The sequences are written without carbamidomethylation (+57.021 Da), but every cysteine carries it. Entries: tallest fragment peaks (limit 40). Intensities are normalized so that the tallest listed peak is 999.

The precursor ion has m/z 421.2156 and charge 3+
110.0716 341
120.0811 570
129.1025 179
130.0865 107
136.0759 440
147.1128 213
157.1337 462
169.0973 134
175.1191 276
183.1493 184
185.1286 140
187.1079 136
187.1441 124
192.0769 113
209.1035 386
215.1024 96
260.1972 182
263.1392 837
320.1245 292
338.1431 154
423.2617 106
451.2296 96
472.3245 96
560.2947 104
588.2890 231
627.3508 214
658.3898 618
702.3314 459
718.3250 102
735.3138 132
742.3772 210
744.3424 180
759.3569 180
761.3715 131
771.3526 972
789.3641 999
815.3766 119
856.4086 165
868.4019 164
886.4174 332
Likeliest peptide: AHELHNSPLPF (prob. 99%)
PTMs: none
Molecular formula: C58H84N16O16
Mass error: -0.1 ppm
Intensity explained: 53%
Fragment matches:
110.0716 341 H immonium
120.0811 570 F immonium
129.1025 179 ?
130.0865 107 ?
136.0759 440 ?
147.1128 213 ?
157.1337 462 ?
169.0973 134 ?
175.1191 276 ?
183.1493 184 ?
185.1286 140 ?
187.1079 136 ?
187.1441 124 ?
192.0769 113 ?
209.1035 386 b2
215.1024 96 ?
260.1972 182 ?
263.1392 837 y2
320.1245 292 ?
338.1431 154 b3
423.2617 106 ?
451.2296 96 b4
472.3245 96 ?
560.2947 104 a5
588.2890 231 b5
627.3508 214 ?
658.3898 618 ?
702.3314 459 b6
718.3250 102 ?
735.3138 132 ?
742.3772 210 ?
744.3424 180 ?
759.3569 180 ?
761.3715 131 a7
771.3526 972 b7-H2O
789.3641 999 b7
815.3766 119 ?
856.4086 165 ?
868.4019 164 b8-H2O
886.4174 332 b8

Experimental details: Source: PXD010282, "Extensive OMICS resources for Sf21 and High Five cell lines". Species in the dataset: Spodoptera frugiperda and Trichoplusia ni. The sample: strain: Sf21; material: cells; extract: tryptic peptides, high pH reversed-phase prefractionated; method: MaxQuant Andromeda peak list, HCD FTMS. Digestion protease: trypsin. Charge deconvolution was applied to those fragments whose charge was readable.